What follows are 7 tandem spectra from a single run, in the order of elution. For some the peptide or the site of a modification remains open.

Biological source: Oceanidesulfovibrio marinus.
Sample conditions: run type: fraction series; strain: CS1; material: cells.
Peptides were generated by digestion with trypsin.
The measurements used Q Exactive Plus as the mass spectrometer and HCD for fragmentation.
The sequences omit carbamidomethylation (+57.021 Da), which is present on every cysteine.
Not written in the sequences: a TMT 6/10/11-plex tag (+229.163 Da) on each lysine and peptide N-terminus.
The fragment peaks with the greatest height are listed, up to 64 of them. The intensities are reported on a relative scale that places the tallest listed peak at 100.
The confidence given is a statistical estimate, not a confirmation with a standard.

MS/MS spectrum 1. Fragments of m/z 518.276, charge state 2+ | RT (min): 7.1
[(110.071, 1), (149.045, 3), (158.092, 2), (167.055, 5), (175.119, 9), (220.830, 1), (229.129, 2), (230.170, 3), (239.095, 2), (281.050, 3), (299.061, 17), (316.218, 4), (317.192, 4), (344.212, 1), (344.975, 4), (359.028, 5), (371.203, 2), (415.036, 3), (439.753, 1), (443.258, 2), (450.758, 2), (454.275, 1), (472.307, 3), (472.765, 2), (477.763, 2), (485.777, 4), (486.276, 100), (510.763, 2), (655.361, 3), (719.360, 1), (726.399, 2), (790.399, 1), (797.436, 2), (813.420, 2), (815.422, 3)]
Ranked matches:
* NM[Oxidation]VEAAR [0.90]
From protein: 5-methyltetrahydropteroyltriglutamate--homocysteine methyltransferase (metE, A0ABX6NJU3)
Position in protein: 748-754
What each peak is: 175.12 is y1; 317.19 is y3; 344.21 is b1; 719.36 is b4; 790.40 is b5; 158.09 is y1-NH3; 229.13 is y2-NH3; 655.36 is b4-CH4SO; 726.40 is b5-CH4SO; 797.44 is b6-CH4SO; 316.22 is a1; 486.28 is precursor-CH4SO++; 230.17 is whole tag

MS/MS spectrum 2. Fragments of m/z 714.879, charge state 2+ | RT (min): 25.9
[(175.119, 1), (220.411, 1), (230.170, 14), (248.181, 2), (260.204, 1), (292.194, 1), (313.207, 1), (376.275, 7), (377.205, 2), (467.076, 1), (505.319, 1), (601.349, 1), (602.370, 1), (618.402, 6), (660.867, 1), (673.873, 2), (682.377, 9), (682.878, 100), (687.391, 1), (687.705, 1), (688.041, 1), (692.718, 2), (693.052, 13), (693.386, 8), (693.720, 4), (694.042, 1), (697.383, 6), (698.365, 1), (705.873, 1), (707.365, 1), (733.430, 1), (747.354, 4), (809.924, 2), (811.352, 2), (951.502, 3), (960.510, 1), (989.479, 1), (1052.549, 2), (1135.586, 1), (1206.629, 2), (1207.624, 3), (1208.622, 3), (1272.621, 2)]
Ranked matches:
* M[Oxidation]TSMDLEK [0.90]
What each peak is: 376.28 is y1; 505.32 is y2; 618.40 is y3; 733.43 is y4; 951.50 is y6; 1052.55 is y7; 377.21 is b1; 811.35 is b5; 747.35 is b5-CH4SO; 989.48 is b7-CH4SO; 682.88 is precursor-CH4SO++; 705.87 is precursor-H2O++; 230.17 is whole tag

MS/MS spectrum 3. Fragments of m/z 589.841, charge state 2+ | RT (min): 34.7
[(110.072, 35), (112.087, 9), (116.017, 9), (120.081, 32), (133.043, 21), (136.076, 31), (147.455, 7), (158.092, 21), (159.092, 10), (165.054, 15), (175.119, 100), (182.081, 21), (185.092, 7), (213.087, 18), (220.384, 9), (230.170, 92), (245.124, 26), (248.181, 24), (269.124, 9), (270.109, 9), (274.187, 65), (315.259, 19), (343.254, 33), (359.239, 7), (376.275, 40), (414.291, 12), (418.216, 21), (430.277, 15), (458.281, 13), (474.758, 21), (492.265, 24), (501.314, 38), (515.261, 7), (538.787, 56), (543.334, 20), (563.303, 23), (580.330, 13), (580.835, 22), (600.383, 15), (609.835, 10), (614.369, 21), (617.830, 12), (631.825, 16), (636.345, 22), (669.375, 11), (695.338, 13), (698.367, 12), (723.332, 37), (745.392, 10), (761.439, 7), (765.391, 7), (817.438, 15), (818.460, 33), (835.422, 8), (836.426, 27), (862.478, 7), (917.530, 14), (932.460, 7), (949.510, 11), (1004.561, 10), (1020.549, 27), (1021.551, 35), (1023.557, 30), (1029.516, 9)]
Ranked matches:
* LAEAFGVSR [0.99]
What each peak is: 175.12 is y1; 636.35 is y6; 765.39 is y7; 836.43 is y8; 343.25 is b1; 414.29 is b2; 543.33 is b3; 614.37 is b4; 761.44 is b5; 818.46 is b6; 917.53 is b7; 1004.56 is b8; 158.09 is y1-NH3; 245.12 is y2-NH3; 315.26 is a1; 580.84 is precursor-H2O++; 112.09 is immonium R-NH3; 120.08 is immonium F; 230.17 is whole tag

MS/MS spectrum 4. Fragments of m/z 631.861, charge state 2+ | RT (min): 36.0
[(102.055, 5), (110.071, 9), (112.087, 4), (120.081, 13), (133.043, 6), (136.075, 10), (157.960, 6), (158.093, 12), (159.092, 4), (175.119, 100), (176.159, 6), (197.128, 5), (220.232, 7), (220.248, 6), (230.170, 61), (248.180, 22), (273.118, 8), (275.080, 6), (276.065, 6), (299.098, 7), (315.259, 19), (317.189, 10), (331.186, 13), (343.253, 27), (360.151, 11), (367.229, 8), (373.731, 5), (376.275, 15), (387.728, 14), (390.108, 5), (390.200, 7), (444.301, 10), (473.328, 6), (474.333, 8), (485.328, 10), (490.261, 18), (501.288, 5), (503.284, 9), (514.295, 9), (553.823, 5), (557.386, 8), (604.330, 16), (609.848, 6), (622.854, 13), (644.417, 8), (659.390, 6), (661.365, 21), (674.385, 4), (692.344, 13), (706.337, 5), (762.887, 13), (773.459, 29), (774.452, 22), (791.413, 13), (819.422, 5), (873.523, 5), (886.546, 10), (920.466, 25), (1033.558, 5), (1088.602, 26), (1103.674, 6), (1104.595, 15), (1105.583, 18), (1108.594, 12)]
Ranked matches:
* ITLSELSDR [0.99]
From protein: C4-dicarboxylate ABC transporter permease (DQK91_16200, A0A6P1ZH75)
Position in protein: 137-145
What each peak is: 175.12 is y1; 490.26 is y4; 706.34 is y6; 819.42 is y7; 920.47 is y8; 343.25 is b1; 444.30 is b2; 557.39 is b3; 644.42 is b4; 773.46 is b5; 886.55 is b6; 1088.60 is b8; 158.09 is y1-NH3; 273.12 is y2-NH3; 360.15 is y3-NH3; 315.26 is a1; 622.85 is precursor-H2O++; 102.06 is immonium E; 112.09 is immonium R-NH3; 230.17 is whole tag

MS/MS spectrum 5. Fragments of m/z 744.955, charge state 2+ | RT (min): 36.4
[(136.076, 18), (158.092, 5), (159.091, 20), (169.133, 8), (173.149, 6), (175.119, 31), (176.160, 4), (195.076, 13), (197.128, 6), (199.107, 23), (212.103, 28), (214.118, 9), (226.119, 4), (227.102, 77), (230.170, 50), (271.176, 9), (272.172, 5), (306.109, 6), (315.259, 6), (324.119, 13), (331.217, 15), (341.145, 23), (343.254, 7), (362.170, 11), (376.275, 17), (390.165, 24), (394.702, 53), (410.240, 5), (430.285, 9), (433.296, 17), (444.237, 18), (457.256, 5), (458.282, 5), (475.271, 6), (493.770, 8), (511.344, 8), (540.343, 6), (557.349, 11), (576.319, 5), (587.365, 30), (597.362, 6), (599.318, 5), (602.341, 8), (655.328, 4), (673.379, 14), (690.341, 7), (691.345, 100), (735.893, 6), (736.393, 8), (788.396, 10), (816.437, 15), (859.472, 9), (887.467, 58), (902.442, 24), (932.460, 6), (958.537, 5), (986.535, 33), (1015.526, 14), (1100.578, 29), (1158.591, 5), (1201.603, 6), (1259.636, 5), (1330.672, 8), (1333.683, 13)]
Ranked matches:
* EVVVAITDGK [0.60]
What each peak is: 376.28 is y1; 433.30 is y2; 458.28 is b2; 557.35 is b3; 331.22 is a1; 430.29 is a2; 230.17 is whole tag
Probable second peptide in the scan: TVQDNDLWLR, charge 2, m/z 744.91; its peaks: 175.12 is y1; 587.37 is y4; 816.44 is y6; 902.44 is b6; 1015.53 is b7; 1158.59 is y9; 1201.60 is b8

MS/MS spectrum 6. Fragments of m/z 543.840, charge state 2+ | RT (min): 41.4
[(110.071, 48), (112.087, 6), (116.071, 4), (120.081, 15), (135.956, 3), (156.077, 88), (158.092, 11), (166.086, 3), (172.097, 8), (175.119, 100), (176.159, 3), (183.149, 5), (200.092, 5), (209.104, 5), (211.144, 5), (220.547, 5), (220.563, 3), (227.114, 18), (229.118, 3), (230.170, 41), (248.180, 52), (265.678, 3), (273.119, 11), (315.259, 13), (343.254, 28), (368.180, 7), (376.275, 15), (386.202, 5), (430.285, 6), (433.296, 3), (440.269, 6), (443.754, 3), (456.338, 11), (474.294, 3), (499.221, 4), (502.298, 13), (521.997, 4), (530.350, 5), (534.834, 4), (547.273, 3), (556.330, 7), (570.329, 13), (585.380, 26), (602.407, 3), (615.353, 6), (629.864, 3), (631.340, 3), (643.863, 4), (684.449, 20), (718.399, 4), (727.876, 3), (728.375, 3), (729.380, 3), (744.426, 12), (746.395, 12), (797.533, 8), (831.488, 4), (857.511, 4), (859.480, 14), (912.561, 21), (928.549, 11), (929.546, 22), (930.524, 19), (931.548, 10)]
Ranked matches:
* IIEVLDR [0.99]
What each peak is: 175.12 is y1; 502.30 is y4; 631.34 is y5; 744.43 is y6; 343.25 is b1; 456.34 is b2; 585.38 is b3; 684.45 is b4; 797.53 is b5; 912.56 is b6; 158.09 is y1-NH3; 273.12 is y2-NH3; 386.20 is y3-NH3; 315.26 is a1; 534.83 is precursor-H2O++; 112.09 is immonium R-NH3; 230.17 is whole tag

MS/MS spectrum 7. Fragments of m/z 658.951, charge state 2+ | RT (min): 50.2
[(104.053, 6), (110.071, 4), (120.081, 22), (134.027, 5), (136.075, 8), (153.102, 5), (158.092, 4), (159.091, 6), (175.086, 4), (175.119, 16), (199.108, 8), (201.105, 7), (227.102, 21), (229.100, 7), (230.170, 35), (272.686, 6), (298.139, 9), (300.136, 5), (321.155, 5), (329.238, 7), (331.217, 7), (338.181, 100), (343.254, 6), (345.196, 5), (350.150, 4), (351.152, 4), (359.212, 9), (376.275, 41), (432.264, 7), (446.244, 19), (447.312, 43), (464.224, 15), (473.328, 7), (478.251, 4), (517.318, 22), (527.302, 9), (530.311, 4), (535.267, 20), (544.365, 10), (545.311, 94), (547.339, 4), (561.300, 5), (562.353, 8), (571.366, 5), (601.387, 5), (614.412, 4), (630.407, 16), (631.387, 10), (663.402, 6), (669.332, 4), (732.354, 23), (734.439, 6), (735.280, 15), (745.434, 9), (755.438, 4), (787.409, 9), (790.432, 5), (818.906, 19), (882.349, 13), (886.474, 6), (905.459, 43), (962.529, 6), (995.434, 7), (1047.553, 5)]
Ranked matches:
* LTGLITIK [0.90]
From protein: Inosine-5'-monophosphate dehydrogenase (guaB, A0A6P1ZEJ9)
Position in protein: 190-197
What each peak is: 376.28 is y1; 343.25 is b1; 614.41 is b4; 473.33 is a3; 230.17 is whole tag